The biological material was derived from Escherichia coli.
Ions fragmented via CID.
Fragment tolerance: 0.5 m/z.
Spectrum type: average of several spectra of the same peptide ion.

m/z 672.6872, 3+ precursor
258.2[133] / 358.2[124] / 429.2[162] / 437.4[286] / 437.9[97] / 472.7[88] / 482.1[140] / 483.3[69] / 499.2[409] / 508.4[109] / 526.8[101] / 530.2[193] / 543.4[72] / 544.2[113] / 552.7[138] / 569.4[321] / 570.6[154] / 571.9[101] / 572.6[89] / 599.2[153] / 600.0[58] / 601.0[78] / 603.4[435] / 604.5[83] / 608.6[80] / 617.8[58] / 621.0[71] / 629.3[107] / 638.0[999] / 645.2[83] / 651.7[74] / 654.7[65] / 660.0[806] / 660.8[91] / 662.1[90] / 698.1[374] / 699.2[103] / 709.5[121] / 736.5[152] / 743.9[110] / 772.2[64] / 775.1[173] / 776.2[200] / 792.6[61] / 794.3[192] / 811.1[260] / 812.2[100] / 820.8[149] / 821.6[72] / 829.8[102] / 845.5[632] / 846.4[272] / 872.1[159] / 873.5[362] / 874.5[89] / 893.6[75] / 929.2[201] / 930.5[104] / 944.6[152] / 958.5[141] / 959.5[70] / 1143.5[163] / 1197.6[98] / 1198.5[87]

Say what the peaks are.
a(3)	258.2
y(3)	358.2
y(4)	429.2
y(8)++	437.4
y(9)++	472.7
y(5)	530.2
y(10)++	552.7
b(11)++	572.6
b(6)	599.2
y(11)++	603.4
b(12)++	621.0
y(6)	629.3
y(12)++	660.0
b(7)	698.1
b(7) isotope	699.2
y(13)++	709.5
b(14)++	743.9
y(7)	776.2
y(15)-H2O++	792.6
b(15)++	794.3
b(16)-H2O++	820.8
b(16)++	829.8
y(8)	873.5
y(8) isotope	874.5
y(9)	944.6
b(11)	1143.5

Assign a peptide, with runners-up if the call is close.
VADELAVITC[Carbamidomethyl]APFVTAPNK (0.99)

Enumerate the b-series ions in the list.
b6, b7, b11, b12, b14, b15 and b16.

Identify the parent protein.
Fumarate hydratase class II (fumC, P05042), residues 246 to 264.